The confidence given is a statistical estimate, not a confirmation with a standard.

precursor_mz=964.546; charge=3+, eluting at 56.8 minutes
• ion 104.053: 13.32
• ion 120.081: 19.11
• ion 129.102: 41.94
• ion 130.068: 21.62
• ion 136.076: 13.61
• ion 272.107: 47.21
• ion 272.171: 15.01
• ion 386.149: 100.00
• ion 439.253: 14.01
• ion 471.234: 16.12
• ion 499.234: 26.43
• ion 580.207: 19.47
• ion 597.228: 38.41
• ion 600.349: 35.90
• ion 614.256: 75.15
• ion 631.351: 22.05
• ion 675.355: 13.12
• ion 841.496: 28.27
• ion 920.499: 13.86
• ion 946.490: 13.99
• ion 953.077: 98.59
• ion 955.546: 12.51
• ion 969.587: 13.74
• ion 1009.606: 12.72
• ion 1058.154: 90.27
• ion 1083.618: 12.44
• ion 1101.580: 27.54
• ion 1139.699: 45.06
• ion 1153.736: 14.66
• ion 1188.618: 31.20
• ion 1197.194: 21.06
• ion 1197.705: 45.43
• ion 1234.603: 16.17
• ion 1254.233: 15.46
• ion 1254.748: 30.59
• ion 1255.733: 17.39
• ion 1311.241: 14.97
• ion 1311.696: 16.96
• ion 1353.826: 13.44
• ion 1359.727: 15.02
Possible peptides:
- (+26)-MNNLDYPIPVLELVTALKQLPGIGTR - 40%
Observed mass: 2890.616 Da
Assignments:
- b3, 386.149
- y18^2+, 953.077
- y20^2+, 1058.154
- b5, 614.256
- b2, 272.107
- y22^2+ M+1, 1197.705
- y21^2+, 1139.699
- b5-NH3, 597.228
- y6, 600.349
- y12, 1254.748
- y8, 841.496
- b4, 499.234
- a1, 130.068
- y22^2+, 1197.194
- int(PVLE), 439.253
- y9, 969.587
- imm Y, 136.076
- y13, 1353.826
- imm M, 104.053
- y19^2+, 1009.606

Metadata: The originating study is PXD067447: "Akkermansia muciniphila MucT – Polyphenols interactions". Biological source: Akkermansia muciniphila ATCC BAA-835. The sample: strain: MucT (ATCC BAA-835); material: cells; medium: basal medium; treatment: vehicle control; time: 21 h. Cleaved with trypsin. Data were collected with HCD fragmentation on Orbitrap Exploris 480.